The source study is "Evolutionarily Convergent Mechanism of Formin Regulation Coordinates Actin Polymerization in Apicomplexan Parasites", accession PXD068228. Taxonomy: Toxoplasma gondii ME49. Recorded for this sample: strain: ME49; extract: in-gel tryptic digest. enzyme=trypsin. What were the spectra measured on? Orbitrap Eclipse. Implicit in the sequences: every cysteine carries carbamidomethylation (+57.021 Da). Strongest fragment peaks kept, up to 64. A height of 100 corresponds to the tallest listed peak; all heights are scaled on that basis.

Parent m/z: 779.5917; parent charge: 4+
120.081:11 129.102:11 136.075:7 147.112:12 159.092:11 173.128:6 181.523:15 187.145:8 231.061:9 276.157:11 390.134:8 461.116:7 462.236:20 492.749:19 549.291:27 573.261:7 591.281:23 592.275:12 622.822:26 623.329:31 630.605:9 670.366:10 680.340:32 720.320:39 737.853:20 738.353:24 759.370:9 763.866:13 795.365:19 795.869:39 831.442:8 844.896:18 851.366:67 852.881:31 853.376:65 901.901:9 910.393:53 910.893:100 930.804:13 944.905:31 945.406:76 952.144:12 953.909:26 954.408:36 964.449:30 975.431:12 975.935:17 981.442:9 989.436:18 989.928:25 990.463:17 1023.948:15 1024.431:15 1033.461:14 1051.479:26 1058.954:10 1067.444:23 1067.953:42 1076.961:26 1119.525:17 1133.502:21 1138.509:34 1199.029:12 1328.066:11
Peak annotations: 120.081 immonium F, 129.102 y1-H2O, 147.112 y1, 159.092 immonium W, 231.061 internal DD, 276.157 y2, 390.134 internal MEE, 461.116 internal DDDD, 462.236 y3, 492.749 b8²⁺, 549.291 b9²⁺, 591.281 y4, 622.822 b10²⁺, 623.329 b10²⁺ 13C, 670.366 b5, 680.340 b11²⁺, 720.320 y5, 737.853 b12²⁺, 738.353 b12²⁺ 13C, 795.365 b13²⁺, 851.366 y6, 852.881 b14²⁺, 910.393 b15²⁺, 910.893 b15²⁺ 13C, 944.905 b16-H2O²⁺, 945.406 b16-NH3²⁺, 953.909 b16²⁺, 954.408 b16²⁺ 13C, 964.449 y7, 989.436 b17²⁺, 1023.948 b18-H2O²⁺, 1024.431 b18-NH3²⁺, 1033.461 y8-H2O, 1051.479 y8, 1067.953 b19-NH3²⁺, 1138.509 y9
Rank 1: IRREDEGQLFDDDDDSASSLMEEWEK
Reliability: 99%
Not ruled out: none found
Modifications: none | Chemical formula: C129H195N35O53S | Theoretical neutral mass: 3114.3360 Da | Explained intensity: 69% | Backbone bonds with an ion: 19 of 25 | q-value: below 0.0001 | Organism: Toxoplasma gondii | Precursor neutral mass: 3114.338 Da | Order not shown by the fragments: I1-D5, E6-Q8